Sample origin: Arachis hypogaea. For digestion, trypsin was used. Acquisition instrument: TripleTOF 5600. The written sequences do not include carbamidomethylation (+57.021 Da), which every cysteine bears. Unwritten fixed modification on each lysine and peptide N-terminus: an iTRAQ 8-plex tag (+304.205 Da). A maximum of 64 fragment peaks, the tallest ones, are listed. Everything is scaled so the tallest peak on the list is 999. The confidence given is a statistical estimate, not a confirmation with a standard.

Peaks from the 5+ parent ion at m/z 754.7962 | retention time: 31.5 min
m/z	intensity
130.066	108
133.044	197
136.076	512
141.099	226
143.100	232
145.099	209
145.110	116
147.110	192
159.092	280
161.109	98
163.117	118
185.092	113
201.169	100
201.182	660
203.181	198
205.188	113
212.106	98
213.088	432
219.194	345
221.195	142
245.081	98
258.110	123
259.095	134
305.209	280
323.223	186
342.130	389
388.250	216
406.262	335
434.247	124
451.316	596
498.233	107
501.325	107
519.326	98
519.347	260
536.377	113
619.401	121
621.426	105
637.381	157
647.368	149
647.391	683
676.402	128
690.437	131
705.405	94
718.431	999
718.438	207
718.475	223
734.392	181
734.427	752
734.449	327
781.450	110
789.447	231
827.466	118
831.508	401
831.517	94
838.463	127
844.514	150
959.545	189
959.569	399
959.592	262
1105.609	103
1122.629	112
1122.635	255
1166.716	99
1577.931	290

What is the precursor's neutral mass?
3768.945 Da, from (m/z − 1.00728) × 5.

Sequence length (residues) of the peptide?
Length: 25 residues.

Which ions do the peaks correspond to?
y_1 +K at 451.316, y_3 +GE at 637.381, y_4 +P at 734.427, y_5 +K at 1166.716, y_9 at 1577.931, b_1 +T at 406.262, b_2 +L at 519.347, b_3 +Q at 647.391, b_4 +A at 718.438, b_5 +L at 831.517, b_6 +Q at 959.592, b_7 +Y at 1122.635, b_2-H2O at 501.325, b_7-NH3 at 1105.609, a_3 at 619.401, internal PDE at 342.130, internal GWK at 676.402, imm. C(cam) at 133.044, imm. Y at 136.076, imm. W at 159.092, tag ion at 305.209

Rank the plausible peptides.
TLQALQYVQENPDEVCPAGWKPGEK - 99%

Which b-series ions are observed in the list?
b1, b2, b3, b4, b5, b6 and b7.

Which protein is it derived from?
thioredoxin-dependent peroxiredoxin (Ahy_A02g005667, A0A445E7Y2), residues 228 to 252; number of other genes with the same peptide: 2.

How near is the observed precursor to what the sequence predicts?
With a calculated m/z of 754.8055, the error comes to -12.4 ppm.